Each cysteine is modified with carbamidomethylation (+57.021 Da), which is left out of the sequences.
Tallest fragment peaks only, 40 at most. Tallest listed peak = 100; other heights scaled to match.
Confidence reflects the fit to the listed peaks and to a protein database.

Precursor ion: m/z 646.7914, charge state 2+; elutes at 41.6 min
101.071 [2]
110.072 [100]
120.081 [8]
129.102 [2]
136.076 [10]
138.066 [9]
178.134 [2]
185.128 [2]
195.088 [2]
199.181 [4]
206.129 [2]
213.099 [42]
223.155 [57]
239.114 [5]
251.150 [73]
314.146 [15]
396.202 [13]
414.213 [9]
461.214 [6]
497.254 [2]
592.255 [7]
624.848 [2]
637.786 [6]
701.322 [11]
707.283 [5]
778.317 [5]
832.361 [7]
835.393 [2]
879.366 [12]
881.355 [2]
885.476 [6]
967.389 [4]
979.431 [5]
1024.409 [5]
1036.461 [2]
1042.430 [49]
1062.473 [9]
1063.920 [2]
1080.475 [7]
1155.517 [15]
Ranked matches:
1. HLYTADMFTHG (0.99)
Modifications: none; Chemical formula: C58H81N15O17S; Precursor error: +2.1 ppm; Measured neutral mass: 1291.568 Da; Stretches of unproven order: H10-G11
Identified fragments: 110.072 is imm(H), 120.081 is imm(F), 136.076 is imm(Y), 195.088 is y2-H2O, 213.099 is y2, 223.155 is a2, 239.114 is internal TH, 251.150 is b2, 314.146 is y3, 396.202 is b3-H2O, 414.213 is b3, 461.214 is y4, 497.254 is b4-H2O, 592.255 is y5, 637.786 is p-H2O^2, 701.322 is b6, 707.283 is y6, 778.317 is y7, 832.361 is b7, 879.366 is y8, 979.431 is b8, 1024.409 is y9-H2O, 1042.430 is y9, 1062.473 is b9-H2O, 1080.475 is b9, 1155.517 is y10

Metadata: Organism: Homo sapiens. Conditions of this sample: strain: Jurkat; extract: K-GG peptide immunoprecipitation; method: SILAC triple labelling (light/medium/heavy), basic reversed-phase fractionation; fraction: basic reversed-phase fraction 7. MS2 fragmentation method: HCD.